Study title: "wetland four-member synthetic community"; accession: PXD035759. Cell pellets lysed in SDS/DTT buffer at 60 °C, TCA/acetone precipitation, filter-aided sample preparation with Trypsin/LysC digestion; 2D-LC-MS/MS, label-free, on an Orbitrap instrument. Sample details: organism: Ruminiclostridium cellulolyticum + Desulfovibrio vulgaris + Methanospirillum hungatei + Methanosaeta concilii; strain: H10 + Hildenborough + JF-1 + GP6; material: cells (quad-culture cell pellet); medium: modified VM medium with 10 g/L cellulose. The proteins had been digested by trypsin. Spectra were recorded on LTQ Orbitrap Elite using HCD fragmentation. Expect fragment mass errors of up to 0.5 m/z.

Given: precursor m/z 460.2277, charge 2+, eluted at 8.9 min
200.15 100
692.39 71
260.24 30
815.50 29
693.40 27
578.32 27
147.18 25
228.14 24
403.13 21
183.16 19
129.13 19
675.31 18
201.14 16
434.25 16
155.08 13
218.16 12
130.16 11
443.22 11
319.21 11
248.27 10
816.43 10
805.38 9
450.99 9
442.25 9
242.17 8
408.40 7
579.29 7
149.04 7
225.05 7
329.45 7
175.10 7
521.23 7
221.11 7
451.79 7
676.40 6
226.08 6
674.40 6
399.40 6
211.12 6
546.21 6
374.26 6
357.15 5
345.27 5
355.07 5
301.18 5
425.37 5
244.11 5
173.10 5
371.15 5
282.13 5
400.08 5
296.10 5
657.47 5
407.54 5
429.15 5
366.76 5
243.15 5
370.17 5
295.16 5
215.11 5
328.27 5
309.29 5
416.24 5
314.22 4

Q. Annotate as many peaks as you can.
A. {"147.18": "y1", "248.27": "y2", "319.21": "y3", "434.25": "y4", "521.23": "y5", "578.32": "y6", "692.39": "y7", "805.38": "y8", "228.14": "b2", "129.13": "y1-H2O", "301.18": "y3-H2O", "416.24": "y4-H2O", "674.40": "y7-H2O", "675.31": "y7-NH3", "211.12": "b2-NH3", "200.15": "a2", "314.22": "a3", "579.29": "y6 iso1", "676.40": "y7-NH3 iso1", "693.40": "y7 iso1"}

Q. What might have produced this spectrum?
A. {"NLNGSDATK": 0.99}